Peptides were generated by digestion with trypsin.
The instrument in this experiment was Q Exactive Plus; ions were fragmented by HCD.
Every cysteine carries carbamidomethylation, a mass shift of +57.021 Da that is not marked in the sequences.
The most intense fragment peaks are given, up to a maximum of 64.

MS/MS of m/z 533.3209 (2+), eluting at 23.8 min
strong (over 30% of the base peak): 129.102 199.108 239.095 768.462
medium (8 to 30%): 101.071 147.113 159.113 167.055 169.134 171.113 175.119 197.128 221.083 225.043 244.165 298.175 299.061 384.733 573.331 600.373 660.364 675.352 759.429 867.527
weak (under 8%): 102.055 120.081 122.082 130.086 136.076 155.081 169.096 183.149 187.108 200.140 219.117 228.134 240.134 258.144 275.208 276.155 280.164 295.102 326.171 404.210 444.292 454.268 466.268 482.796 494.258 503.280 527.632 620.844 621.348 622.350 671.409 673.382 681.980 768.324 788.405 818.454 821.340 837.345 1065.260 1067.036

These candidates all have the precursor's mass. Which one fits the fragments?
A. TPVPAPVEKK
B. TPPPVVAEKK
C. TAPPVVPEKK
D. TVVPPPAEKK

Candidate A, TPVPAPVEKK.

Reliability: very high, 99%
Peak identities:
y(7): 768.462
y(1)-H2O: 129.102
b(2): 199.108
b(3): 298.175
y(5): 600.373
a(2): 171.113
y(7)(2+): 384.733
y(1): 147.113
y(8): 867.527
int. PAPVE: 494.258
y(6): 671.409
y(1)-NH3: 130.086
immonium E: 102.055
int. PVEK: 454.268
y(9)(2+): 482.796
int. PVE: 326.171
b(3)-H2O: 280.164
b(5): 466.268
y(2): 275.208